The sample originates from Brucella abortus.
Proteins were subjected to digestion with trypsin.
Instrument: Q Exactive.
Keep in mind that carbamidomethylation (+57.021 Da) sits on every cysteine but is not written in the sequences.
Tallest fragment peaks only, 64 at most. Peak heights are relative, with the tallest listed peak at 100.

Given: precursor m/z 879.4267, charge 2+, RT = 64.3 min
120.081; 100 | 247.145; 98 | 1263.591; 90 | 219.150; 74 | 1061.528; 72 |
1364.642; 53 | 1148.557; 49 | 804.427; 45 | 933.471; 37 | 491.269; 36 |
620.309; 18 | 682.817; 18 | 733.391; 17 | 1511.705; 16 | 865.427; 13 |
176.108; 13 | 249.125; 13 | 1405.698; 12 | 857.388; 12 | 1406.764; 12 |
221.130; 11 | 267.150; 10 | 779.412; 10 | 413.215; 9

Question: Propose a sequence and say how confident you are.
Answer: VFFTN(+0.98)SGAEALECAIK
Confidence in the match: 99%

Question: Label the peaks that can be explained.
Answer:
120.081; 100 [imm F] | 247.145; 98 [b2+] | 1263.591; 90 [y12+] | 219.150; 74 [a2+] | 1061.528; 72 [y10+] |
1364.642; 53 [y13+] | 1148.557; 49 [y11+] | 804.427; 45 [y7+] | 933.471; 37 [y8+] | 491.269; 36 [y4+] |
620.309; 18 [y5+] | 682.817; 18 [y13++] | 733.391; 17 [y6+] | 1511.705; 16 [y14+] | 865.427; 13 [?] |
176.108; 13 [?] | 249.125; 13 [internal FT] | 1405.698; 12 [?] | 857.388; 12 [?] | 1406.764; 12 [?] |
221.130; 11 [internal FT-CO] | 267.150; 10 [?] | 779.412; 10 [?] | 413.215; 9 [?]

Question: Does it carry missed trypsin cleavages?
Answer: Zero.

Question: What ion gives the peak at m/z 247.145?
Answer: Ion: b2+. m/z: 247.145. Corresponds to the first 2 residues (VF), charge 1+.

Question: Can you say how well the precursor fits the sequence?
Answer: Theoretical m/z 879.4244; mass error +2.6 ppm.